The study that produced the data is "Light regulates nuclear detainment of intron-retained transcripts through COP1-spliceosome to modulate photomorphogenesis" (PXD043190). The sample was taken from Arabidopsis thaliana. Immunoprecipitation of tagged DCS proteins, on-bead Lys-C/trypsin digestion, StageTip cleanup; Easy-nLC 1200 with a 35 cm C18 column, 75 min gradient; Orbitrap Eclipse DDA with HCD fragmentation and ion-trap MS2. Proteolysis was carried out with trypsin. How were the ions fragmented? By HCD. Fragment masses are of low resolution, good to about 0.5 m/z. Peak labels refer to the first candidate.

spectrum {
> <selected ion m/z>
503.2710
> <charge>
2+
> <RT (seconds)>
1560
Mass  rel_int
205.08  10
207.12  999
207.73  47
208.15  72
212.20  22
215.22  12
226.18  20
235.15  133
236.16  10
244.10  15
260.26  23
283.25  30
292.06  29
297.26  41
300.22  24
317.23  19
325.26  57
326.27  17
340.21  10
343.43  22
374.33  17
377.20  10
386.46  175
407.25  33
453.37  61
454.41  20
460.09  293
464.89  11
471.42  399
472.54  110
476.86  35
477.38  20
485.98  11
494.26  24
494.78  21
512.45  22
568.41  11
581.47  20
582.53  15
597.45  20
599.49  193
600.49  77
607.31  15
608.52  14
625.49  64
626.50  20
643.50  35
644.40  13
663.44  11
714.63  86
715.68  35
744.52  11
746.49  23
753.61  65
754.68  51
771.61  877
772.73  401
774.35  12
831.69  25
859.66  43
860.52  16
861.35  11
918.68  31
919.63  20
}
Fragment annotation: 260.26 y2 | 471.42 y5 | 599.49 y6 | 714.63 y7 | 771.61 y8 | 386.46 y8++ | 918.68 y9 | 460.09 y9++ | 235.15 b2 | 407.25 b4 | 746.49 b8 | 859.66 b9 | 453.37 y5-H2O | 753.61 y8-H2O | 207.12 a2 | 472.54 y5 M+1 | 600.49 y6 M+1 | 715.68 y7 M+1 | 772.73 y8 M+1 | 860.52 b9 M+1 | 919.63 y9 M+1
Rank 1: SFGDKPGGLK - near certain
PTMs: none
Elemental formula: C45H72N12O14
Theoretical neutral mass: 1004.5291 Da
Precursor error: -1.6 ppm
Share of listed intensity explained: 80%
Bond coverage: 7 of 9
Observed mass: 1004.527 Da
Termini: one end was not made by the enzyme